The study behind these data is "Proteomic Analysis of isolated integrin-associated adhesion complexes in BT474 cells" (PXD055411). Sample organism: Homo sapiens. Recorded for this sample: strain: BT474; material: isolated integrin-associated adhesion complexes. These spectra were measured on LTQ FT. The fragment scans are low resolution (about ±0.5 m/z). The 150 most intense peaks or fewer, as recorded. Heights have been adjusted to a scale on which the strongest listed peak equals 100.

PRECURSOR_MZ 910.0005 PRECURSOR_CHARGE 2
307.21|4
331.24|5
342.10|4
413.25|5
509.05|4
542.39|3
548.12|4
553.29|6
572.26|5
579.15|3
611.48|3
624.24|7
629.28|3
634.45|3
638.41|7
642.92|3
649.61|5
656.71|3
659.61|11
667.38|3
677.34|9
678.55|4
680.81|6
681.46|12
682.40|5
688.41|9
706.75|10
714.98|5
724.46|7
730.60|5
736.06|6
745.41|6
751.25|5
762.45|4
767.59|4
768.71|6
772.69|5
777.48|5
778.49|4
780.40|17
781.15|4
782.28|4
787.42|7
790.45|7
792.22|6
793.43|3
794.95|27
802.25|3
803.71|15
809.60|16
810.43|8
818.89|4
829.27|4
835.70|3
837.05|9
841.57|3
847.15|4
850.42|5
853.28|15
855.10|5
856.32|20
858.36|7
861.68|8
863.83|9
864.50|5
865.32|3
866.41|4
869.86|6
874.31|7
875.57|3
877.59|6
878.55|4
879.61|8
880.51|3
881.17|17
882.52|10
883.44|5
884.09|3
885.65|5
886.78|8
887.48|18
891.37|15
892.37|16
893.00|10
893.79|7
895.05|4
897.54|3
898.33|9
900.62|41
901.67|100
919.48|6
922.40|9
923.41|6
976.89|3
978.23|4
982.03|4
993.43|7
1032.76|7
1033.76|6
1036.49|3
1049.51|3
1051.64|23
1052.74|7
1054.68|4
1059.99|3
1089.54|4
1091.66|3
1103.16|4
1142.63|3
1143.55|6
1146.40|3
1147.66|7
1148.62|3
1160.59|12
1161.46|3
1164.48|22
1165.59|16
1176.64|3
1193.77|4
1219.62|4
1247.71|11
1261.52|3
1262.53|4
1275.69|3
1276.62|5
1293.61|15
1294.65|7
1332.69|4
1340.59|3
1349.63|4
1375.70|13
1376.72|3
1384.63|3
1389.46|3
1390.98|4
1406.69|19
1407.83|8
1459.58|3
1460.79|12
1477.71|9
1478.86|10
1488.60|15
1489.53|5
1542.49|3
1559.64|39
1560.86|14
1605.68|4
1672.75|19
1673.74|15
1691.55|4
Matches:
#1 AGLNGLQLAVLARLSS[Phospho]R, probability 0.65
#2 AGLNGLQLAVLARLS[Phospho]SR, probability 0.30
These differ only in where the modification sits.
Protein: ATPase WRNIP1 (WRNIP1, Q96S55)
Protein positions: 442-458
Organism: Homo sapiens
Observed mass: 1817.986 Da
Fragment annotation (first sequence): y2 at 342.10 | y7 at 882.52 | y11 at 1293.61 | y12 at 1406.69 | b5 at 413.25 | b15 at 1477.71 | y3-H3PO4 at 331.24 | y6-H2O at 751.25 | y10-H2O at 1147.66 | y11-H2O at 1275.69 | y11-NH3 at 1276.62 | y14-H2O^2 at 780.40 | y15-H2O^2 at 837.05 | b10-H2O at 919.48 | b15-NH3 at 1460.79 | precursor-H2O^2 at 900.62 | y11 13C at 1294.65 | y12 13C at 1407.83 | b15 13C at 1478.86